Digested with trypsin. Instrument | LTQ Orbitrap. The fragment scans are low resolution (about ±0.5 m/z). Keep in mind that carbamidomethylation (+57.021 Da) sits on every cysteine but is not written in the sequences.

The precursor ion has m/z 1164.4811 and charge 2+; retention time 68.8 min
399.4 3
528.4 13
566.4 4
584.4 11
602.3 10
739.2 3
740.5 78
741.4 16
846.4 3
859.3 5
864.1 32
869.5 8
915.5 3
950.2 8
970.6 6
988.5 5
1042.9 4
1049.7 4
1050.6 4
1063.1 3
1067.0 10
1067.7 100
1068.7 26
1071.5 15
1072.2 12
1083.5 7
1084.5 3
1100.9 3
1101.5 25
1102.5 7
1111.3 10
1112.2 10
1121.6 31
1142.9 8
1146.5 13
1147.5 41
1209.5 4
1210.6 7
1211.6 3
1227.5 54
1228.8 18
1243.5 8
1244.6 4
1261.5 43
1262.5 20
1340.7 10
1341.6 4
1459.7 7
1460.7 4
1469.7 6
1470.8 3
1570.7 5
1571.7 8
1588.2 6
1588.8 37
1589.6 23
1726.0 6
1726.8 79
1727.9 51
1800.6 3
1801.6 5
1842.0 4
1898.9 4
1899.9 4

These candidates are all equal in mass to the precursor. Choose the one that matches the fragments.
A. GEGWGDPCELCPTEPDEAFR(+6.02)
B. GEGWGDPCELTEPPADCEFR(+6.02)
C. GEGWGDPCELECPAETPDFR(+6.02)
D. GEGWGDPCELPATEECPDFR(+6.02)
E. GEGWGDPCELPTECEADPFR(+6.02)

A, peptide GEGWGDPCELCPTEPDEAFR(+6.02).

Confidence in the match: very high
Peaks accounted for: 399.4 y3; 528.4 y4; 584.4 b6-18; 602.3 b6; 740.5 y6; 741.4 y6 M+1; 859.3 b8; 864.1 y14(2+); 869.5 y7; 950.2 y16(2+); 970.6 y8; 988.5 b9; 1049.7 y9-18; 1067.7 y9; 1068.7 y9 M+1; 1071.5 y18(2+); 1083.5 b10-18; 1084.5 b10-18 M+1; 1101.5 b10; 1102.5 b10 M+1; 1210.6 y10-17; 1211.6 y10-17 M+1; 1227.5 y10; 1243.5 b11-18; 1261.5 b11; 1262.5 b11 M+1; 1340.7 y11; 1459.7 b13; 1460.7 b13 M+1; 1469.7 y12; 1470.8 y12 M+1; 1570.7 b14-18; 1571.7 b14-17; 1588.8 b14; 1589.6 b14 M+1; 1726.8 y14; 1727.9 y14 M+1; 1800.6 b16; 1898.9 y16; 1899.9 y16 M+1